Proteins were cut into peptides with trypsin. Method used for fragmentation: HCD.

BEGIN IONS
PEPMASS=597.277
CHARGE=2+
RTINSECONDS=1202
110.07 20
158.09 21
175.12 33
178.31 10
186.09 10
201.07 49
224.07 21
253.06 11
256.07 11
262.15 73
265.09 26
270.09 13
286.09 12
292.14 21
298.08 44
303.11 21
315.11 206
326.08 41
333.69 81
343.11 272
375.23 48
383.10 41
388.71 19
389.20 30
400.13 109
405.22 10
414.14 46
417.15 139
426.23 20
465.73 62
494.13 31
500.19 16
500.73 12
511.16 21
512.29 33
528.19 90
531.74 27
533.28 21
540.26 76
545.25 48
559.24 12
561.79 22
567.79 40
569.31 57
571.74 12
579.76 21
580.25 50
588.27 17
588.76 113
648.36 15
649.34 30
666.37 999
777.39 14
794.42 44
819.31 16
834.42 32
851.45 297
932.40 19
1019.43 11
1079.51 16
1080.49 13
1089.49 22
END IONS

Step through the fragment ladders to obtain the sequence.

The uncharged mass of the precursor at m/z 597.277 (2+) is 1192.539 Da.

The y ions, taken from the C-terminus, build up from water plus a proton (19.018):
y1 175.12: +156.10 = R
y2 262.15: +87.03 = S
y3 375.23: +113.08 = L/I
y4 512.29: +137.06 = H
y5 569.31: +57.02 = G
y6 666.37: +97.06 = P
y7 794.42: +128.05 = Q
y8 851.45: +57.03 = G
y9 1079.51: +228.06 = C(+125.05)
MH+ minus the last y ion: 114.04 = N

b series read N-terminus first; origin at a proton (1.007):
b2 343.11: +342.10 = perhaps C(+125.05) + N (order unknown)
b3 400.13: +57.02 = G
b4 528.19: +128.06 = Q
b? 819.31: +291.12 = perhaps Q + Y (order unknown)
b? 932.40: +113.09 = L/I
b? 1019.43: +87.03 = S
How far from the last b ion to MH+ minus water? 156.11 = R

Spectrum assigned to NC(nem)GQPGHISR (calc. 1192.541 Da). Telling L from I takes more than these masses.

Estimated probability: 0.99
Identified fragments: 110.07 -> imm(H) | 158.09 -> y1-NH3 | 175.12 -> y1 | 186.09 -> int(GQ) | 262.15 -> y2 | 286.09 -> int(C(nem)G) | 292.14 -> int(PGH) | 315.11 -> a2 | 326.08 -> b2-NH3 | 333.69 -> y6^2+ | 343.11 -> b2 | 375.23 -> y3 | 383.10 -> b3-NH3 | 388.71 -> y7-H2O^2+ | 389.20 -> y7-NH3^2+ | 400.13 -> b3 | 414.14 -> int(C(nem)GQ) | 426.23 -> y8^2+ | 500.19 -> a4 | 511.16 -> b4-NH3 | 512.29 -> y4 | 528.19 -> b4 | 531.74 -> y9-NH3^2+ | 540.26 -> y9^2+ | 569.31 -> y5 | 588.27 -> precursor-H2O^2+ | 588.76 -> precursor-NH3^2+ | 648.36 -> y6-H2O | 649.34 -> y6-NH3 | 666.37 -> y6 | 777.39 -> y7-NH3 | 794.42 -> y7 | 819.31 -> b7 | 834.42 -> y8-NH3 | 851.45 -> y8 | 932.40 -> b8 | 1019.43 -> b9 | 1079.51 -> y9